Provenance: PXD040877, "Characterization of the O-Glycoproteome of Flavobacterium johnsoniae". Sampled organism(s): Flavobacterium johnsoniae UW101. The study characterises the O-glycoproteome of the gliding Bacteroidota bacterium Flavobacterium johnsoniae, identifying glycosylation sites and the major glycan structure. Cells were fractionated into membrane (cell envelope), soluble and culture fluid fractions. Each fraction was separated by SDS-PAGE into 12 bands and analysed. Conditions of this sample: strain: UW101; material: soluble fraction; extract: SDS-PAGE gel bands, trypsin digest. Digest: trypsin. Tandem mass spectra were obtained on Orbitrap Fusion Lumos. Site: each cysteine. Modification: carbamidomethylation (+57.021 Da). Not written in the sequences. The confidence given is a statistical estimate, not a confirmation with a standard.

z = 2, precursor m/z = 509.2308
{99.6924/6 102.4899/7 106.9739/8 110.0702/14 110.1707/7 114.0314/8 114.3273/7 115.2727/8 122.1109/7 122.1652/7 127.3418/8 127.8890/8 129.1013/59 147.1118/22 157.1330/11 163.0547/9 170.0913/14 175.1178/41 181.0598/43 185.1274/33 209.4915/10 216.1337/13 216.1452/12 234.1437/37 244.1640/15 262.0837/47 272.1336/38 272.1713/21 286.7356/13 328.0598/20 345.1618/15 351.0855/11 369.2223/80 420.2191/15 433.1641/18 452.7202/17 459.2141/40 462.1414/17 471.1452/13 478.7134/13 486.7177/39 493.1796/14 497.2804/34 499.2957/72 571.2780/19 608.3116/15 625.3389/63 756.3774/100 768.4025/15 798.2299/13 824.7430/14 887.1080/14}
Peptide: NM(+15.99)MQQPPR (very high)
PTMs: oxidation on M2 | Precursor mass error: -6.0 ppm | Matched intensity: 33% | Source protein: ATPase, P-type (Transporting), HAD superfamily, subfamily IC (Fjoh_4474, A5FBE4) | Position in protein: 688-695 | Species: Flavobacterium johnsoniae | Neutral mass: 1016.447 Da
Peak identities:
y1 175.1178
b2 262.0837
y2 272.1713
y3 369.2223
y4 497.2804
y5-NH3 608.3116
y5 625.3389
y6 756.3774